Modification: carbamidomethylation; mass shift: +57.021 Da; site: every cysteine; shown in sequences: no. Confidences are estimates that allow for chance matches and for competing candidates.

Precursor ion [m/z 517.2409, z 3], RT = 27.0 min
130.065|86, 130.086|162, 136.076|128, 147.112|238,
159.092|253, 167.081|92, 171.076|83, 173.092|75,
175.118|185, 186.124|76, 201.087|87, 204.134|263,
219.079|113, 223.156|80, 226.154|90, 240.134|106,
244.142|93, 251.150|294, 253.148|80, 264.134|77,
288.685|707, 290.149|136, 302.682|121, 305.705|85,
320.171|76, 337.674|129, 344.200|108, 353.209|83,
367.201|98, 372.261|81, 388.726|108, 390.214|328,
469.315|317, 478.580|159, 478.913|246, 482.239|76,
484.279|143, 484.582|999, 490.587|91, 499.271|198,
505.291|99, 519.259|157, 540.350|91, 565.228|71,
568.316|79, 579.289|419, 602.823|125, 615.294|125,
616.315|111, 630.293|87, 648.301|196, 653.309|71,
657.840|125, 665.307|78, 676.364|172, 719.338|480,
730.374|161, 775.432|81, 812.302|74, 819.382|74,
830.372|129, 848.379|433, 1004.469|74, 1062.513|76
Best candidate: HLS(+79.97)KGVEAEEWGK
Match probability: 99%
Modified residues: phosphorylation on S3
Calculated monoisotopic mass: 1548.6974 Da
Matched intensity: 49%
Explained peaks: 130.086: y1-NH3, 147.112: y1, 159.092: immonium W, 173.092: int EA-CO, 186.124: y2-H2O, 201.087: int EA, 204.134: y2, 223.156: a2, 251.150: b2, 253.148: b5-H3PO4 2+, 302.682: b6-H3PO4 2+, 320.171: b3-H3PO4, 367.201: b7-H3PO4 2+, 390.214: y3, 484.582: precursor-H3PO4 3+, 505.291: b5-H3PO4, 519.259: y4, 630.293: y5-H2O, 648.301: y5, 653.309: b12-H3PO4 2+, 657.840: y12-H3PO4 2+, 719.338: y6, 830.372: y7-H2O, 848.379: y7, 1004.469: y9, 1062.513: b10-H3PO4

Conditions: The sample originates from Mus musculus. Conditions of this sample: strain: C57; material: sensorimotor cortex homogenate; treatment: monomeric alpha-synuclein (control); time: 3 months post-injection; extract: phosphopeptide enrichment (PolyMAC). Proteins were cut into peptides with trypsin. Tandem mass spectra were obtained on Orbitrap Fusion Lumos by means of HCD fragmentation.